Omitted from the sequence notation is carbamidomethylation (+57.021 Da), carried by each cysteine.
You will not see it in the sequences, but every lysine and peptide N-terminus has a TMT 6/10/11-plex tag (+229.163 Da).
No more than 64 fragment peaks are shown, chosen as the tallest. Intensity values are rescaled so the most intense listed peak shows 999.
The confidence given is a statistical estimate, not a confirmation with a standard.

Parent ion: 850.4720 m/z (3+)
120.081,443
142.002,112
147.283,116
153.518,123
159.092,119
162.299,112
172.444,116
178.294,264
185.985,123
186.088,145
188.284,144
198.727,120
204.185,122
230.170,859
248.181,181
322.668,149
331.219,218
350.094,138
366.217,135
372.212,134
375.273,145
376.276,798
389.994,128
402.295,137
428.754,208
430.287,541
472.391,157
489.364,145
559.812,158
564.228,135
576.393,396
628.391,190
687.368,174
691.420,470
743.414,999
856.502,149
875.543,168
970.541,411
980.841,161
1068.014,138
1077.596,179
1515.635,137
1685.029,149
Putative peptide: TVPTDINFANAVSDALDSLK, very strong
Monoisotopic mass: 2548.3790 Da
Bond coverage: 12 of 19
From protein: Glycerophosphocholine cholinephosphodiesterase ENPP6 (Enpp6, Q8BGN3)
Protein positions: 159-178
Species: Mus musculus
Neutral mass: 2548.394 Da
Peaks accounted for:
120.081,443 = immonium F
142.002,112 = ?
147.283,116 = ?
153.518,123 = ?
159.092,119 = ?
162.299,112 = ?
172.444,116 = ?
178.294,264 = ?
185.985,123 = ?
186.088,145 = internal-AN
188.284,144 = ?
198.727,120 = ?
204.185,122 = ?
230.170,859 = intact tag
248.181,181 = ?
322.668,149 = ?
331.219,218 = b1
350.094,138 = ?
366.217,135 = ?
372.212,134 = ?
375.273,145 = ?
376.276,798 = y1
389.994,128 = ?
402.295,137 = a2
428.754,208 = ?
430.287,541 = b2
472.391,157 = ?
489.364,145 = y2
559.812,158 = ?
564.228,135 = ?
576.393,396 = y3
628.391,190 = b4
687.368,174 = ?
691.420,470 = y4
743.414,999 = b5
856.502,149 = b6
875.543,168 = y6
970.541,411 = b7
980.841,161 = ?
1068.014,138 = ?
1077.596,179 = y8
1515.635,137 = ?
1685.029,149 = ?

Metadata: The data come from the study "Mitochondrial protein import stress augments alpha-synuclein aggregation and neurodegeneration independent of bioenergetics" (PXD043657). Sample species: Mus musculus. The sample: material: spinal cord, Triton X-100 insoluble fraction; extract: 0.5% Triton X-100 insoluble fraction. The protein sample was treated with trypsin for digestion. Measured on Orbitrap Fusion Lumos.